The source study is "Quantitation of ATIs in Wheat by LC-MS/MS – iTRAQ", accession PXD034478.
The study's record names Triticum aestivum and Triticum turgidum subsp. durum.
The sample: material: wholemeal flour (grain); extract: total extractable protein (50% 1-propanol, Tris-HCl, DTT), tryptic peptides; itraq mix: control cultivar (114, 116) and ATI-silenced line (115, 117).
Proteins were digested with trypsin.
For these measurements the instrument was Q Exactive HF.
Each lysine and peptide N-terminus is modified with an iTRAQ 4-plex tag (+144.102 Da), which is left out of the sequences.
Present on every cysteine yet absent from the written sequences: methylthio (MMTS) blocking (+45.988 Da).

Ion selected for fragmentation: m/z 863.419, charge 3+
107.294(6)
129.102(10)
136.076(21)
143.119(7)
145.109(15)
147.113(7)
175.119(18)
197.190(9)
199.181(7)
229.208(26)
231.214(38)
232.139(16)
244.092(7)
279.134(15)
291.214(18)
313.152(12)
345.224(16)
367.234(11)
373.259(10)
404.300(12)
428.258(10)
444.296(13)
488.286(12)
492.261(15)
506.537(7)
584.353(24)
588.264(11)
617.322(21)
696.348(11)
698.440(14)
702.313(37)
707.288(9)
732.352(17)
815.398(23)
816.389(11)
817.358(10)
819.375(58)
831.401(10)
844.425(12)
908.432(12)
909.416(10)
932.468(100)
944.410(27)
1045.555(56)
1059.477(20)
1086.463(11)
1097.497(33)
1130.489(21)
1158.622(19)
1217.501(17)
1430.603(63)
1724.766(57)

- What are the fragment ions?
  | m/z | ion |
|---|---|
| 175.119 | y1 +R |
| 373.259 | y3 +VV |
| 488.286 | y4 +D |
| 617.322 | y5 +E |
| 732.352 | y6 +D |
| 819.375 | y7 +S |
| 932.468 | y8 +L |
| 1045.555 | y9 +I |
| 1158.622 | y10 +L |
| 588.264 | b4 |
| 702.313 | b5 +N |
| 815.398 | b6 +L |
| 1059.477 | b8 +ED |
| 1130.489 | b9 +A |
| 1430.603 | b12 +GNE |
| 244.092 | int NE |
| 145.109 | tag ion |

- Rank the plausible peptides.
  1. EANENLEDAGNELILSDEDVVR, probability 99%